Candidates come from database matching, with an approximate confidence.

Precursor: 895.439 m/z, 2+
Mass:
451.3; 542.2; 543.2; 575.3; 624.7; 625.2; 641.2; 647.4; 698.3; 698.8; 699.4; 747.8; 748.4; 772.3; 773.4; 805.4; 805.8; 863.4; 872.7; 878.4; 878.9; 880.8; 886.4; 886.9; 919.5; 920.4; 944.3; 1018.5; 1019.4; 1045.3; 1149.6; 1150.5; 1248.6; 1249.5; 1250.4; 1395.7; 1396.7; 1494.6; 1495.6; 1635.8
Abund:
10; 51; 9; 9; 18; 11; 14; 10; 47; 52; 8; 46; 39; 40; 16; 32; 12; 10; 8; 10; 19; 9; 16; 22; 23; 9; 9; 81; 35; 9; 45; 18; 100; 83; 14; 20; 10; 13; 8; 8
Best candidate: [TMTpro]-NLDSNAVMVM[Oxidation]VNY
P(correct): 99%
Other candidates: none close
Mods: a TMTpro tag on the N-terminus and oxidation on M10
Share of listed intensity explained: 60%
Backbone bonds with an ion: 7 of 12
Precursor neutral mass: 1788.863 Da
Explained peaks: y4+ 542.2 | y4+ iso1 543.2 | y5+ 641.2 | b3+ 647.4 | y6+ 772.3 | y6+ iso1 773.4 | p-H2O++ 886.4 | b6+ 919.5 | b6+ iso1 920.4 | b7+ 1018.5 | b7+ iso1 1019.4 | b8+ 1149.6 | b8+ iso1 1150.5 | b9+ 1248.6 | b9+ iso1 1249.5 | b10+ 1395.7 | b10+ iso1 1396.7 | b11+ 1494.6 | b11+ iso1 1495.6

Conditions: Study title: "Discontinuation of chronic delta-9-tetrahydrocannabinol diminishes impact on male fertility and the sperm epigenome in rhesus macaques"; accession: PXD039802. The sample was taken from Macaca mulatta. Recorded for this sample: run type: fraction series; material: seminal fluid; mixed conditions: pre-THC, moderate THC, heavy THC and post-discontinuation samples plus pooled reference. enzyme=trypsin. For these measurements the instrument was Orbitrap Fusion. The fragment scans are low resolution (about ±0.5 m/z).